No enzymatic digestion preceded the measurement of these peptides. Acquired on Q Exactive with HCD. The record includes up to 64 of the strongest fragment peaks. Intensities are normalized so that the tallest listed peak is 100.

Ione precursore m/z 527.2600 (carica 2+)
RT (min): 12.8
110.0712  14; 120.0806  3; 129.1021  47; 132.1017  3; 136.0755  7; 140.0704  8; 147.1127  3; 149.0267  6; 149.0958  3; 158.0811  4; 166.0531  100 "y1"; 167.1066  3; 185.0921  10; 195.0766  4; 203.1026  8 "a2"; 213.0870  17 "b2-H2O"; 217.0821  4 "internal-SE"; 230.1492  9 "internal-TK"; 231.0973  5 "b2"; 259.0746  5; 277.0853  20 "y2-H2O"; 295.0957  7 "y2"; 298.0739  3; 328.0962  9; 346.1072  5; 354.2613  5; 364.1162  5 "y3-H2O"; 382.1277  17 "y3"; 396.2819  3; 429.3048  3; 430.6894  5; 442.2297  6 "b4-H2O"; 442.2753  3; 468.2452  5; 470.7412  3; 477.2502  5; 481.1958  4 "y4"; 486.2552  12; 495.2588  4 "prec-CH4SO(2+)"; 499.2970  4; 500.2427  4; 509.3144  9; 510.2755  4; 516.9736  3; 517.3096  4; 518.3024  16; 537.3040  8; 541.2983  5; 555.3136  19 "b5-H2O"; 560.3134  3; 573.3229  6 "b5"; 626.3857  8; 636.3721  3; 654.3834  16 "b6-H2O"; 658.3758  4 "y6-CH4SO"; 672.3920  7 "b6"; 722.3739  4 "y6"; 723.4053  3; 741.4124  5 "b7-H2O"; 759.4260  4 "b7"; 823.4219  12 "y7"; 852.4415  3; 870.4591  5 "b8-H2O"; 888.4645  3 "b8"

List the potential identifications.
ETTKIVSEM(ox)
Match confidence: confident, 99%

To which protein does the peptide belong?
Centromere-associated protein E (CENPE, Q02224), residues 1398 to 1406.